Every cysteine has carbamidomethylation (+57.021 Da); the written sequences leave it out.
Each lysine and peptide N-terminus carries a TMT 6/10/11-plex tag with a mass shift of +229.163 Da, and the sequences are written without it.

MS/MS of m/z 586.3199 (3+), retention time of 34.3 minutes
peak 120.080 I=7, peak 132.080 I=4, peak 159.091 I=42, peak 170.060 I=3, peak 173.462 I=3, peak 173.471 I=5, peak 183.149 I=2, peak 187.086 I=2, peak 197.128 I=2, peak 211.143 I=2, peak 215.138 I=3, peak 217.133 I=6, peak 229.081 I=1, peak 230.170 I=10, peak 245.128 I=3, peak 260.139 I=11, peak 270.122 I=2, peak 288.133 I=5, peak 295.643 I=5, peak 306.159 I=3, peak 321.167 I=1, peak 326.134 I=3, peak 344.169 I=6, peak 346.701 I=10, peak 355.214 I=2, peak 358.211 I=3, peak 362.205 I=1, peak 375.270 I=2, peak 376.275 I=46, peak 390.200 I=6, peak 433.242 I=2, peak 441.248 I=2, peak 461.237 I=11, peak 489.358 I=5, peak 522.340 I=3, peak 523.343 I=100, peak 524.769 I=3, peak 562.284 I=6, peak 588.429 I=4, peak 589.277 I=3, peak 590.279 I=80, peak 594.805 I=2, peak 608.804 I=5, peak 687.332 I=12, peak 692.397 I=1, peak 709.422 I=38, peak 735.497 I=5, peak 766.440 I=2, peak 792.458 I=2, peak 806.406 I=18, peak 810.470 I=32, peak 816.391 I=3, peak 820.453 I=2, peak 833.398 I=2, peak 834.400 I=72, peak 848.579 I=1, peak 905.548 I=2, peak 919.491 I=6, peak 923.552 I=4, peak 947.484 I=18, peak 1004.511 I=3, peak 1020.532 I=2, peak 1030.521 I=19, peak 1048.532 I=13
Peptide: CAEPFLTWFK
Confidence: confident
Mods: only the fixed ones
Calculated mass: 1755.9424 Da
Error: -2.6 ppm
Explained intensity: 87%
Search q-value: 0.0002
Neutral mass: 1755.938 Da
Labelled peaks: 523.343 y2, 590.279 b3, 834.400 b5, 376.275 y1, 159.091 immonium W, 709.422 y3, 810.470 y4, 1030.521 b7-18, 806.406 a5, 947.484 b6, 1048.532 b7, 687.332 b4, 461.237 b2, 260.139 int. TW-28, 230.170 cleaved tag, 346.701 y3-17^2, 120.080 immonium F, 562.284 a3, 390.200 b1, 217.133 int. PF-28, 919.491 a6, 288.133 int. TW, 923.552 y5, 245.128 int. PF, 215.138 int. LT, 816.391 b5-18, 358.211 int. PFL, 355.214 y3^2, 792.458 y4-18, 905.548 y5-18, 197.128 int. LT-18, 270.122 int. TW-18, 1020.532 a7, 433.242 a2, 692.397 y3-17, 362.205 a1

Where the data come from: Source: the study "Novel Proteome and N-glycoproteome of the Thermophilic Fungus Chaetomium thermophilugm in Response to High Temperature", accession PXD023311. This one is from Thermochaetoides thermophila. Sample conditions: strain: CGMCC 3.17990; material: mycelium; medium: CCM medium; time: 3 days growth; temperature: 30, 50 and 55 °C mixed in one TMT set; fraction: 3. Enzyme: trypsin. Recorded with HCD fragmentation (instrument: Q Exactive Plus).